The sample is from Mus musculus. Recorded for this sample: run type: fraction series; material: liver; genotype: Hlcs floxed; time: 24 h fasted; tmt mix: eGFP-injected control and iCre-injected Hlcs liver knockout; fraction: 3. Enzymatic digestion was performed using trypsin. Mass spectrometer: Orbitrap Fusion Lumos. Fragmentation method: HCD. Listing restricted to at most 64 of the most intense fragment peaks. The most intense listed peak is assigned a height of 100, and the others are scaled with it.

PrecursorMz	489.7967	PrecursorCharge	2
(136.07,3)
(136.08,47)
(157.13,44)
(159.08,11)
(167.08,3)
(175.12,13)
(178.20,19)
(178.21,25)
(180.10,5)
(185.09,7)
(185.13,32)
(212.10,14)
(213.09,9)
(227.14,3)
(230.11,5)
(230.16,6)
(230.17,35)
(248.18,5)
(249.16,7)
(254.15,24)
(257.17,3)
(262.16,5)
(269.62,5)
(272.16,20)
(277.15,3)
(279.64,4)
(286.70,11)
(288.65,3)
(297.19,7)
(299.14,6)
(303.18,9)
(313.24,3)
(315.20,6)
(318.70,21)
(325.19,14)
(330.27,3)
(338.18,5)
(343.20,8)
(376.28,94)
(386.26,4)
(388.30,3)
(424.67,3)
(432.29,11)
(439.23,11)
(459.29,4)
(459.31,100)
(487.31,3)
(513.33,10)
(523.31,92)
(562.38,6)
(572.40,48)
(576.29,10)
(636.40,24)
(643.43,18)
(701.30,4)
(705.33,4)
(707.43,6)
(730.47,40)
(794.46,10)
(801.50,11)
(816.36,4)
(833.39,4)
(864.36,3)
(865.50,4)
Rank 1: IASAIM(ox)K(tmt), 99%
Elemental formula: C40[13C]4H80N9[15N]O12S
Mass error: +0.6 ppm
Share of listed intensity explained: 66%
Bonds covered: 6 of 6
Taxon: Mus musculus
Measured neutral mass: 977.579 Da
Marked peaks:
157.13  a2
185.13  b2
212.10  ASA-H2O internal
230.11  ASA internal
230.17  cleaved tag
254.15  b3-H2O
272.16  b3
315.20  a4
325.19  b4-H2O
343.20  b4
376.28  y1
459.31  y2-CH4SO
523.31  y2
572.40  y3-CH4SO
636.40  y3
643.43  y4-CH4SO
707.43  y4
730.47  y5-CH4SO
794.46  y5
801.50  y6-CH4SO
865.50  y6